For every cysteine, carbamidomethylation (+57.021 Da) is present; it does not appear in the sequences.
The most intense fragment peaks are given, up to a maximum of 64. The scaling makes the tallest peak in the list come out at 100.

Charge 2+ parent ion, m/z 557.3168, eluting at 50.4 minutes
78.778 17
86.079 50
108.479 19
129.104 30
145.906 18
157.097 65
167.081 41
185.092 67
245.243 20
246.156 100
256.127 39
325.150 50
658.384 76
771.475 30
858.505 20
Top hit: GVEVADGVVIR [0.60]; alternatively other [0.40]
Measured neutral mass: 1112.619 Da
Interpreted peaks: [(129.104, "a2"), (157.097, "b2"), (658.384, "y6")]

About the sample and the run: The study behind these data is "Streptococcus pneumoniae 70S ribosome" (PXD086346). organism=Streptococcus pneumoniae TIGR4. Conditions of this sample: strain: TIGR4; material: purified 70S ribosome; genotype: wild type; extract: in-gel trypsin digest, three gel slices. Digestion enzyme: trypsin. The instrument used was Q Exactive HF.